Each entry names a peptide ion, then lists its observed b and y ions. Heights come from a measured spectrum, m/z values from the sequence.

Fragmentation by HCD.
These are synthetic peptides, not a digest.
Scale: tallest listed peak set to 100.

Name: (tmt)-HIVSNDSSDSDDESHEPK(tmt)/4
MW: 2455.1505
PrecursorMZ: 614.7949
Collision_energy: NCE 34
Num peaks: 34
184.1182 2 b1++
240.6602 11 b2++
290.1944 15 b3++
333.7104 12 b4++
367.2291 64 b1
370.2186 8 y4++
376.2757 10 y1
390.7319 6 b5++
413.7346 6 y5++
448.2454 34 b6++
473.3285 100 y2
478.2560 6 y6++
480.3132 74 b2
491.7614 8 b7++
535.7694 8 y7++
579.3816 43 b3
592.7909 2 b9++
593.2829 9 y8++
602.3711 18 y3
636.3069 2 b10++
636.7989 31 y9++
666.4136 11 b4
693.8204 2 b11++
694.3124 30 y10++
737.8284 40 y11++
780.4565 4 b5
781.3444 33 y12++
826.4620 7 y5
838.8579 16 y13++
895.4835 5 b6
895.8793 6 y14++
939.3954 13 y15++
955.5046 3 y6
1070.5316 1 y7

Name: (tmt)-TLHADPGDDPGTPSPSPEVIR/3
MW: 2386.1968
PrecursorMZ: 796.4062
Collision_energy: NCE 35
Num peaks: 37
175.1190 11 y1
288.2030 2 y2
291.1841 13 b3++
307.1870 5 y5++
326.7026 3 b4++
331.2179 10 b1
384.2161 33 b5++
387.2714 5 y3
399.2294 7 y7++
432.7425 1 b6++
442.7455 2 y8++
444.3019 26 b2
461.2532 3 b7++
491.2718 1 y9++
516.3140 2 y4
518.7667 8 b8++
576.2802 25 b9++
581.3608 23 b3
613.3668 17 y5
618.8328 1 y12++
624.8065 3 b10++
652.3979 16 b4
700.3988 9 y6
703.8411 1 b12++
767.4249 84 b5
797.4516 39 y7
864.4777 1 b6
884.4836 16 y8
921.4991 2 b7
981.5364 100 y9
1036.5261 9 b8
1082.5841 4 y10
1139.6055 10 y11
1151.5530 20 b9
1236.6583 23 y12
1305.6273 1 b11
1351.6852 2 y13

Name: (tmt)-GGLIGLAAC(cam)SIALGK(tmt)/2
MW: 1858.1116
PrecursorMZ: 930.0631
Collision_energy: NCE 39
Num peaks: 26
287.1917 14 b1
344.2131 33 b2
376.2757 38 y1
433.2972 85 y2
457.2972 100 b3
546.3813 44 y3
570.3813 54 b4
617.4184 49 y4
627.4027 55 b5
730.5024 10 y5
740.4868 40 b6
811.5239 33 b7
817.5345 14 y6
882.5610 18 b8
977.5651 13 y7
1042.5917 9 b9
1048.6022 15 y8
1119.6394 16 y9
1129.6237 13 b10
1232.7234 4 y10
1242.7078 7 b11
1289.7449 14 y11
1313.7449 9 b12
1402.8290 3 y12
1426.8290 3 b13
1483.8503 1 b14

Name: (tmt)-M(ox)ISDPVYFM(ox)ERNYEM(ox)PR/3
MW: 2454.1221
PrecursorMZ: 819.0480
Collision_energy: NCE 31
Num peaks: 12
175.1190 12 y1
272.1717 12 y2
377.2056 12 b1
419.2071 18 y3
491.2322 12 y7++
692.3486 88 b4
882.3976 100 y13++
888.4698 18 b6
1018.9684 18 b14++
1039.9691 6 y16++
1051.5332 12 b7
1092.4861 6 b15++

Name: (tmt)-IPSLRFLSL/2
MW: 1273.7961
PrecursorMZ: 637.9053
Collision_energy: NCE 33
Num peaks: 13
132.1019 1 y1
219.1339 9 y2
332.2180 1 y3
343.2543 100 b1
398.7657 13 b5++
466.7818 3 y8++
472.3000 4 b6++
527.3391 3 b3
528.8420 7 b7++
572.3580 9 b8++
640.4232 2 b4
835.5036 1 y7
932.5564 68 y8

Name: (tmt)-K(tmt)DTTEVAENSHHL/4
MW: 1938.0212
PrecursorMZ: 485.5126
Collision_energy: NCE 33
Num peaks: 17
132.1019 4 y1
136.0781 1 y3+++
269.1608 11 y2
304.1510 2 y5++
351.7312 5 b2++
402.2550 4 b3++
404.1908 2 y7++
406.2197 3 y3
452.7788 17 b4++
493.2518 6 y4
517.3001 100 b5++
566.8344 50 b6++
602.3529 25 b7++
607.2947 10 y5
666.8742 9 b8++
736.3373 8 y6
807.3744 9 y7

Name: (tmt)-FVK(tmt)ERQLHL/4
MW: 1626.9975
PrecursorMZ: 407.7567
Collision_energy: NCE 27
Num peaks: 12
132.1019 13 y1
269.1608 3 y2
333.7059 1 y5++
373.5744 3 b5+++
377.2386 3 b1
416.2606 13 b6+++
417.2861 3 b3++
453.9553 33 b7+++
481.8074 4 b4++
499.6416 100 b8+++
559.8580 1 b5++
680.4293 4 b7++

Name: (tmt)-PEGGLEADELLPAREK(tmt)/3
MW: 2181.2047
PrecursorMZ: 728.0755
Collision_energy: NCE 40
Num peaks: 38
331.2133 5 y3++
376.2757 51 y1
415.2583 34 y5++
456.2656 40 b2
471.8003 12 y6++
505.3183 30 y2
513.2870 11 b3
528.3423 38 y7++
570.3085 37 b4
592.8636 77 y8++
650.3771 3 y9++
661.4194 5 y3
683.3926 45 b5
685.8957 14 y10++
732.4565 5 y4
750.4170 5 y11++
806.9590 4 y12++
829.5093 82 y5
835.4697 4 y13++
839.4541 5 b14++
863.9805 23 y14++
883.4723 21 b7
903.9754 4 b15++
928.5018 8 y15++
942.5934 23 y6
998.4992 100 b8
1055.6775 16 y7
1127.5417 81 b9
1184.7201 27 y8
1240.6259 30 b10
1299.7469 14 y9
1353.7100 11 b11
1370.7841 19 y10
1499.8267 12 y11
1612.9108 4 y12
1669.9323 4 y13
1726.9537 5 y14
1855.9962 7 y15